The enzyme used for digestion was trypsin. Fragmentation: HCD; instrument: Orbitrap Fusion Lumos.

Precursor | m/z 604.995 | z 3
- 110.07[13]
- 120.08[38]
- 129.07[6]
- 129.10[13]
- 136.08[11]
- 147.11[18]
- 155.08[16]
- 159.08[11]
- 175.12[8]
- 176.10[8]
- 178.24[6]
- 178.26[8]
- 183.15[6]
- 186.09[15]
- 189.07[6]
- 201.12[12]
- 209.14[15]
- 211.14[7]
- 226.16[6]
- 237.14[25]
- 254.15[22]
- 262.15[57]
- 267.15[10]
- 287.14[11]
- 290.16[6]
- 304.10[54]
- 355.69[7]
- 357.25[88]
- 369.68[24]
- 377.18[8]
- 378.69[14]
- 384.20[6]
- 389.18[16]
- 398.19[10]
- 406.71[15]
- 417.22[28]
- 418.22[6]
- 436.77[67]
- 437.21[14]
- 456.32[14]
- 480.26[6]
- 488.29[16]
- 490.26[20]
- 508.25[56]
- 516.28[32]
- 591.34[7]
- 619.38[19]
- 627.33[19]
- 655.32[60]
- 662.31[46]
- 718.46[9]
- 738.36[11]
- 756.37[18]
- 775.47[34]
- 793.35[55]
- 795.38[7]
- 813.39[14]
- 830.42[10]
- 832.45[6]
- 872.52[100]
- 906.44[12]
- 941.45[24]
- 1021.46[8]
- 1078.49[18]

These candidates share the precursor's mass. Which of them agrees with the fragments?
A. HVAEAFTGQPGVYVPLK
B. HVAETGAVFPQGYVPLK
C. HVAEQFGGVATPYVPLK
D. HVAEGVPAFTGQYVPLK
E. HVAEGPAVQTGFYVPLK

Option: A; peptide: HVAEAFTGQPGVYVPLK.

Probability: 0.99
Fragment ions: 147.11 is y1 | 357.25 is y3 | 456.32 is y4 | 619.38 is y5 | 718.46 is y6 | 775.47 is y7 | 872.52 is y8 | 436.77 is y8++ | 237.14 is b2 | 437.21 is b4 | 508.25 is b5 | 655.32 is b6 | 756.37 is b7 | 378.69 is b7++ | 813.39 is b8 | 941.45 is b9 | 129.10 is y1-H2O | 290.16 is b3-H2O | 738.36 is b7-H2O | 369.68 is b7-H2O++ | 795.38 is b8-H2O | 398.19 is b8-H2O++ | 209.14 is a2 | 480.26 is a5 | 627.33 is a6 | 155.08 is int. PG | 159.08 is int. TG | 183.15 is int. PL-CO | 186.09 is int. GQ | 211.14 is int. PL | 254.15 is int. PGV | 287.14 is int. TGQ | 377.18 is int. AFTG | 516.28 is int. PGVYV | 110.07 is immonium H | 120.08 is immonium F | 136.08 is immonium Y